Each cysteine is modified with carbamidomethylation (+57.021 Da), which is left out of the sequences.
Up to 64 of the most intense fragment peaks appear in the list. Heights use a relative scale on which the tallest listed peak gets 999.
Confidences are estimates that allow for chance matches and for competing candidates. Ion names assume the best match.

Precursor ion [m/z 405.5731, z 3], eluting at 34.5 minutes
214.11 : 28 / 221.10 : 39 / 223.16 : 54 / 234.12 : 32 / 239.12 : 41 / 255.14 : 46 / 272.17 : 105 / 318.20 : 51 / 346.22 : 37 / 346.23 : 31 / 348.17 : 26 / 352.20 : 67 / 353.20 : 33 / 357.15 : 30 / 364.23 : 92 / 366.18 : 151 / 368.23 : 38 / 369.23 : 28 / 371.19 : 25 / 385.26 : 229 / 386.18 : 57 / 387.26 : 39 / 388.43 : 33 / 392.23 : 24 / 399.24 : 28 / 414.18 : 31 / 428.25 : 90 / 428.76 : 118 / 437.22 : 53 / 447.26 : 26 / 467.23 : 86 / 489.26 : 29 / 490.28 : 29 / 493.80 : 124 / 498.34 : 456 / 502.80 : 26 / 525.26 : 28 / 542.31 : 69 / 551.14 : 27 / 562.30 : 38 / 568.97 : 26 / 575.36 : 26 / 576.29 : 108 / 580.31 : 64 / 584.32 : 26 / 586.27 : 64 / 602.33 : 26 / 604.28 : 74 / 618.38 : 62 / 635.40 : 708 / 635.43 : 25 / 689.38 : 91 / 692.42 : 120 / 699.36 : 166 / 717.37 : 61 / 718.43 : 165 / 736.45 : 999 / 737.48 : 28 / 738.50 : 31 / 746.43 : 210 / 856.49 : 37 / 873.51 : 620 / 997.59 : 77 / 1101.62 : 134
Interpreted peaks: y2 = 272.17; y3 = 385.26; y4 = 498.34; y5 = 635.40; y5^2 = 318.20; y6 = 736.45; y7 = 873.51; y8^2 = 493.80; y9 = 1101.62; b5 = 580.31; b6 = 717.37; y3-17 = 368.23; y5-17 = 618.38; y7-17 = 856.49; y7-18^2 = 428.25; y9-18^2 = 542.31; b5-18 = 562.30; b6-18 = 699.36; a6 = 689.38; internal HT-18 = 221.10; internal HT = 239.12; internal HIL = 364.23; internal DIHT = 467.23; internal IHTH = 489.26
Candidates, best first:
1. IDIHTHILPR (99%)
PTMs: none
Calculated monoisotopic mass: 1213.6931 Da
Mass error: +3.6 ppm
Explained intensity: 68%
Bond coverage: 8 of 9
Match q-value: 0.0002
Precursor neutral mass: 1213.697 Da
Residues the ladder does not order: P9-R10

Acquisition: The sample material stems from Adineta vaga. Conditions of this sample: material: whole animal soluble protein extract. The enzyme used for digestion was trypsin. Acquisition instrument: timsTOF Pro.